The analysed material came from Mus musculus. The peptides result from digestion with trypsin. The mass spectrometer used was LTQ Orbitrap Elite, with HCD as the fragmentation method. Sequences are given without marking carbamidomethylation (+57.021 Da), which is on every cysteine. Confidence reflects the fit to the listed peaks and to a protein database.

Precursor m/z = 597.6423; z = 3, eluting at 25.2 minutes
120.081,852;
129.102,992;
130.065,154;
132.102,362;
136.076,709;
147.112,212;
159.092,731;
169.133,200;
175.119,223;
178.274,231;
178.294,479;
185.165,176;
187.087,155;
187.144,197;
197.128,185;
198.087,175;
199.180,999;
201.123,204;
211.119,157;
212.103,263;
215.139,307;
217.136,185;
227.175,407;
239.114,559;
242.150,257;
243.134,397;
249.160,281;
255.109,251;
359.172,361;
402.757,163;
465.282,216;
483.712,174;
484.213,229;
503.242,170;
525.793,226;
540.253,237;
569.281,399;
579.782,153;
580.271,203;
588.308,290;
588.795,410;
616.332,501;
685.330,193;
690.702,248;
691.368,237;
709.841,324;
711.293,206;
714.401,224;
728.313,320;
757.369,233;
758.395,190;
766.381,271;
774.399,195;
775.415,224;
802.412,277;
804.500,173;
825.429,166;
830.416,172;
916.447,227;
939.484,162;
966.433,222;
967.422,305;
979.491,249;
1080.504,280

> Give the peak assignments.
y_1 +L 132.102, y_9^2+ 588.308, b_5 503.242, b_6 +L 616.332, b_7 +W 802.412, b_8 +N 916.447, b_12^2+ 709.841, b_13^2+ +L 766.381, b_14^2+ +Q 830.416, y_2-H2O 242.150, y_2-NH3 243.134, y_9-NH3^2+ 579.782, b_13-H2O^2+ 757.369, immonium W 159.092

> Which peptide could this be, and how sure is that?
1. KSADTLWNMQKDLQL [firm]

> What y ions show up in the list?
y1 and y9.

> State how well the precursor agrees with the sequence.
Error in ppm: +1.0 (calculated m/z 597.6417).